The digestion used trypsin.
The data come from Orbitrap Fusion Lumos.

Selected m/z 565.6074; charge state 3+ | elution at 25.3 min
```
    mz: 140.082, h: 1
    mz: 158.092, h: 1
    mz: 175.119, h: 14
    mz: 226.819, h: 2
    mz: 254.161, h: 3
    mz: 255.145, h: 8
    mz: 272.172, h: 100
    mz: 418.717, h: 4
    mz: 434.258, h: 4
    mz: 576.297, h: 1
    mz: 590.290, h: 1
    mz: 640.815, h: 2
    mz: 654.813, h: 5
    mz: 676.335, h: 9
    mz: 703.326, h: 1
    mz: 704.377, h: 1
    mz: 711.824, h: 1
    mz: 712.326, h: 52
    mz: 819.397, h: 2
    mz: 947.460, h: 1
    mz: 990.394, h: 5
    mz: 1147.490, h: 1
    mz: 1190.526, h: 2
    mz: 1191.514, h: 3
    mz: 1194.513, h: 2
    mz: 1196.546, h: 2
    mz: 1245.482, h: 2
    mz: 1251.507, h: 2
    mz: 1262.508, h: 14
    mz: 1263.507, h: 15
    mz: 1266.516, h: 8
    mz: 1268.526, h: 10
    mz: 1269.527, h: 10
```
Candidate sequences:
* (tmtpro)-EMRDQSQEDPR (0.99)
Theoretical neutral mass: 1693.8014 Da | Precursor error: -0.6 ppm | Intensity explained: 68% | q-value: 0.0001 | Observed mass: 1693.800 Da
Fragment ions: 272.172 is y2, 712.326 is b9++, 175.119 is y1, 255.145 is y2-NH3, 654.813 is b8++, 434.258 is b1, 418.717 is b4++, 254.161 is y2-H2O, 819.397 is b4-NH3, 590.290 is b7++, 703.326 is b9-H2O++, 158.092 is y1-NH3, 947.460 is b5-NH3, 704.377 is b3-NH3